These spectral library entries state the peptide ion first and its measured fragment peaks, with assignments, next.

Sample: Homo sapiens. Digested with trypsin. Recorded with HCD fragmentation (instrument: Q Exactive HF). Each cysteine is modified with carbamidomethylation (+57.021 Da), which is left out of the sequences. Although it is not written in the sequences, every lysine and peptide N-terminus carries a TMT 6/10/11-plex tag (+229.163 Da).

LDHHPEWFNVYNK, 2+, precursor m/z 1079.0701
110.0716=15% imm(H); 120.0810=2% imm(F); 138.0550=3%; 159.0918=4% imm(W); 173.1495=2%
175.1563=2%; 176.1596=3%; 186.1530=3%; 188.1597=6%; 199.1076=2% int. PE-CO
202.1086=4%; 208.1180=6%; 214.1087=2%; 227.1026=9% int. PE; 230.1702=61% tag ion
235.1190=5% int. HP; 247.1302=4% int. HH-CO; 248.1805=2%; 253.0929=4% int. DH; 258.0985=7%
262.1185=2% int. FN; 275.1248=7% int. HH; 306.1598=2%; 313.2435=2%; 315.2592=9% a1
343.2541=15% b1; 346.1510=7%; 360.2805=4%; 361.1869=1% int. FNV; 372.1415=3%
376.2757=16% y1; 386.2964=4%; 390.1519=3% int. DHH; 413.1815=6% int. PEW; 448.1985=2% int. WFN
457.2777=2%; 458.2810=100% b2; 473.2919=3% y2-NH3; 490.3186=15% y2; 532.2552=2%
551.3508=2%; 560.2499=3% int. PEWF; 567.3453=22% a3; 577.3307=3% b3-H2O; 595.3400=45% b3
629.2715=2%; 653.3819=20% y3; 657.2667=3%; 674.2934=4% int. PEWFN; 686.3936=5%
688.4086=4%; 704.4037=24% a4; 714.3874=2% b4-H2O; 732.3986=18% b4; 745.3666=2%
752.4500=5% y4; 773.3610=3% int. PEWFNV; 849.4671=2% y5-NH3; 866.4922=6% y5; 958.4946=2% b6
1013.5607=5% y6; 1199.6409=5% y7; 1408.7137=2% y9-NH3; 1425.7338=9% y9
Certainty: 99%

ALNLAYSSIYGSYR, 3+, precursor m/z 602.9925
110.0716=10%; 112.0872=2% imm(R-NH3); 115.0869=3%; 116.0708=3%; 119.0494=9%
120.0810=7%; 132.0809=2%; 136.0757=100% imm(Y); 155.1178=2%; 158.0924=8% y1-NH3
173.1285=6% int. SI-CO; 175.1190=14% y1; 178.0864=2%; 201.1233=2% int. SI; 205.0972=2%
206.0924=5%; 207.1129=2%; 221.0921=5% int. YG; 223.1077=9% int. YS-CO; 230.1702=16% tag ion
230.1765=3%; 233.0920=4% int. YS-H2O; 248.1807=4%; 249.1598=2%; 251.1025=4% int. YS
270.1447=3%; 273.2123=4% a1; 290.1135=5% int. YGS-H2O; 301.2071=15% b1; 302.1135=4%
304.1290=2%; 308.1239=5% int. YGS; 320.1239=4%; 321.1556=10% y2-NH3; 321.2127=2%
338.1818=3% y2; 376.2755=7%; 384.2962=2%; 386.2961=3% a2; 408.1879=2% y3-NH3
414.2913=20% b2; 425.1818=2%; 425.2151=2% y3; 433.2976=3%; 465.2091=4% y4-NH3
482.2357=18% y4; 500.3393=8% a3; 528.3344=99% b3; 613.4235=17% a4; 628.2721=5% y5-NH3
633.3760=2%; 641.4184=56% b4; 645.2990=33% y5; 684.4600=4% a5; 712.4553=46% b5
758.3828=7% y6; 845.4149=9% y7; 875.5193=3% b6; 932.4471=14% y8; 944.5406=2% b7-H2O
1013.5634=2%; 1031.5731=4% b8-H2O; 1077.5013=2% y9-H2O; 1095.5104=9% y9
Certainty: 99%